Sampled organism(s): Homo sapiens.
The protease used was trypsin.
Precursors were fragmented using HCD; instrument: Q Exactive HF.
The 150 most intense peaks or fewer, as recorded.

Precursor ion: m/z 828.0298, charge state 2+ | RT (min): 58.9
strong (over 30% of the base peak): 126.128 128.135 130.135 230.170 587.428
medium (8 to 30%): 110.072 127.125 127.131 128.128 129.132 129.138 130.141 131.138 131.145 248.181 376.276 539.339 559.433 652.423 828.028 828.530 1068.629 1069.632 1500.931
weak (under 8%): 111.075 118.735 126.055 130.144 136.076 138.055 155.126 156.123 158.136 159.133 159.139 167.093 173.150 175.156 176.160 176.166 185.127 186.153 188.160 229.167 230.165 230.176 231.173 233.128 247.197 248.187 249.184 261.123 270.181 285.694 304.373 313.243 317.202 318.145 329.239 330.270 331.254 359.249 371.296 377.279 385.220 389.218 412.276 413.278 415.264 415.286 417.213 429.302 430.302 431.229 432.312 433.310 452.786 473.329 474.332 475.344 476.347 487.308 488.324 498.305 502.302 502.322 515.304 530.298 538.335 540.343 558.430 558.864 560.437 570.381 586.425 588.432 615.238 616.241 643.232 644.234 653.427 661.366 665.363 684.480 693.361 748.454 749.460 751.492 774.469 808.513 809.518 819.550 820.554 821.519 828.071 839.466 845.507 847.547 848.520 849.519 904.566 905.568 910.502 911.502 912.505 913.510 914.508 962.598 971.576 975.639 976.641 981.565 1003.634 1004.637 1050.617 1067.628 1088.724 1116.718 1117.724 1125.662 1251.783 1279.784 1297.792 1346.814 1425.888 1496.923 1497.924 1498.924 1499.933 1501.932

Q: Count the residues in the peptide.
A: It contains 8 residues.

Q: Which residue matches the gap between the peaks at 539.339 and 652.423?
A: The interval measures 113.084 and matches leucine or isoleucine (L/I), residue mass 113.084.

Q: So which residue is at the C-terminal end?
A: It is lysine (K).

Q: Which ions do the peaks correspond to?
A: tag reporter 126.13, tag reporter 127.13, tag reporter 127.13, tag reporter 128.13, tag reporter 128.14, tag reporter 129.13, tag reporter 129.14, tag reporter 130.14, tag reporter 130.14, tag reporter 130.14, tag reporter 131.14, tag reporter 131.15, Y immonium 136.08, tag ion 230.17, tag ion 13C 231.17, internal-PY-CO 233.13, internal-PY 261.12, internal-GVL 270.18, internal-PYG 318.15, y1-NH3 359.25, y1 376.28, y1 13C 377.28, internal-PYGV 417.21, b4++ 452.79, b5++ 502.32, internal-PYGVL 530.30, y2 539.34, y2 13C 540.34, b6++ 558.86, a1 559.43, a1 13C 560.44, b1 587.43, b1 13C 588.43, y3 652.42, y3 13C 653.43, b2 684.48, internal-PYGVLY 693.36, y4 751.49, y5 808.51, y5 13C 809.52, a3 819.55, a3 13C 820.55, prec++ 828.03, prec++ 13C 828.53, b3 847.55, b4 904.57, b4 13C 905.57, y6 971.58, a5 975.64, a5 13C 976.64, b5 1003.63, b5 13C 1004.64, y7 1068.63, y7 13C 1069.63, a6 1088.72, b6 1116.72, b6 13C 1117.72, a7 1251.78, b7 1279.78

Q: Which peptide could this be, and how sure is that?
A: [+229.1629]-K[+229.1629]PYGVLYK[+229.1629] 99%

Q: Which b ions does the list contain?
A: b1, b2, b3, b4, b5, b6 and b7.